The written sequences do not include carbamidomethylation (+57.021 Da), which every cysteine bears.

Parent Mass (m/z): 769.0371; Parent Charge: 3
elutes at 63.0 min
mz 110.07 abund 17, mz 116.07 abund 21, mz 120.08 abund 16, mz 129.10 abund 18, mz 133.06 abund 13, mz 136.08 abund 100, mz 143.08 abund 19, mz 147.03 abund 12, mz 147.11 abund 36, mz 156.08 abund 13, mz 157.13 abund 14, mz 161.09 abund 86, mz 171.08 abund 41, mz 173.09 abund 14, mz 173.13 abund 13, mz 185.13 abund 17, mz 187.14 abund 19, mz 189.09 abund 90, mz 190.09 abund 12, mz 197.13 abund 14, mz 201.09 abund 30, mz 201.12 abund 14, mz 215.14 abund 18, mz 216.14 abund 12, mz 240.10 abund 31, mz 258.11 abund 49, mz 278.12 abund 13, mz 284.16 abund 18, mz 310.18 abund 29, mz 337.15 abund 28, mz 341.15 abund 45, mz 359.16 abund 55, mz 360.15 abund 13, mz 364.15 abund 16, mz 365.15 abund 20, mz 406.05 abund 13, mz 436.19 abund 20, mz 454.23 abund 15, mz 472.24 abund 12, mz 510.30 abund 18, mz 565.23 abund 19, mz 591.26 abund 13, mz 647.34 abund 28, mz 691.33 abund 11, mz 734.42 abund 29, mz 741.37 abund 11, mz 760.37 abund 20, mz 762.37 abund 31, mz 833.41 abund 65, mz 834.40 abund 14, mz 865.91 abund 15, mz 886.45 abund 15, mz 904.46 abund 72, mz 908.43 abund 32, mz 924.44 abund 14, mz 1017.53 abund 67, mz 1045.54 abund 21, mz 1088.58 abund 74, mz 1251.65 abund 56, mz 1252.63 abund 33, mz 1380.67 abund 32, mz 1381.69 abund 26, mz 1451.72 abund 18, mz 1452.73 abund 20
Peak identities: 147.11 -> y1 +K | 310.18 -> y2 +Y | 647.34 -> y5 +HTV | 762.37 -> y6 +D | 833.41 -> y7 +A | 904.46 -> y8 +A | 1017.53 -> y9 +L | 1088.58 -> y10 +A | 1251.65 -> y11 +Y | 1380.67 -> y12 +E | 1451.72 -> y13 +A | 908.43 -> y17++ | 189.09 -> b2 +TS | 691.33 -> b8 | 129.10 -> y1-H2O | 886.45 -> y8-H2O | 171.08 -> b2-H2O | 258.11 -> b3-H2O | 359.16 -> b4-H2O | 472.24 -> b5-H2O | 161.09 -> a2 | 143.08 -> AA internal | 157.13 -> AL-CO internal | 173.09 -> AE-CO internal | 173.13 -> IS-CO internal | 185.13 -> AL internal | 187.14 -> TI-CO internal | 197.13 -> TI-H2O internal | 201.09 -> AE internal | 201.12 -> IS internal | 215.14 -> TI internal | 278.12 -> GGY internal | 364.15 -> YAE internal | 365.15 -> SGGY internal | 110.07 -> imm. H | 136.08 -> imm. Y | 1452.73 -> y13 M+1
Proposed sequence: TSSTISGGYAEYALAADHTVYK
Reliability: confident
Alternatives: none
Backbone bonds with an ion: 14 of 21
Protein: Quinone oxidoreductase (CRYZ, Q08257)
Protein positions: 95-116
Protein's organism: Homo sapiens
Observed mass: 2304.089 Da

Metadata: Taxonomy: Homo sapiens. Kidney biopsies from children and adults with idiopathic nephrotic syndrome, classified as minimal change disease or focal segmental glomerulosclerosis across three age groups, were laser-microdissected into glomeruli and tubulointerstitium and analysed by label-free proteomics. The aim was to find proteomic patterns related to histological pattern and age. Conditions of this sample: material: laser-microdissected kidney biopsy tissue (FFPE); clinical group: idiopathic nephrotic syndrome. Digestion of the proteins employed trypsin. Instrument: Orbitrap Exploris 480, HCD.